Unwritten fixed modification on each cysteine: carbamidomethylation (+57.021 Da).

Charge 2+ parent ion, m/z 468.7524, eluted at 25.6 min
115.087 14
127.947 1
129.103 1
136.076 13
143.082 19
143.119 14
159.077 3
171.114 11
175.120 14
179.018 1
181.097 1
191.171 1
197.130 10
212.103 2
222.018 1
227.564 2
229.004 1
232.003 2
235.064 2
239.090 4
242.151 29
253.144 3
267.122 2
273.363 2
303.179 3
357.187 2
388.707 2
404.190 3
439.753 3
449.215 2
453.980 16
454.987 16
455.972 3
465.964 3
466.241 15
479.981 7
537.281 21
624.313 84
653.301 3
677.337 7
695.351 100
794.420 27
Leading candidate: AAVASAYQR - 0.99
PTMs: none
Formula: C40H65N13O13
Precursor error: +8.3 ppm
Matched intensity: 80%
Bond coverage: 7 of 8
Source protein: Phenylethanolamine N-methyltransferase (PNMT, P11086)
Location: 21-29
Species: Homo sapiens
Order not fixed by the main ion series: none
Annotation: y1 at 175.120; y2 at 303.179; y3 at 466.241; y4 at 537.281; y5 at 624.313; y6 at 695.351; y7 at 794.420; b2 at 143.082; b3 at 242.151; y3-NH3 at 449.215; y6-H2O at 677.337; y7-H2O++ at 388.707; a2 at 115.087; internal-AV-CO at 143.119; internal-AS at 159.077; internal-AV at 171.114; immonium Y at 136.076

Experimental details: Organism: Homo sapiens. The spectra were recorded with HCD fragmentation.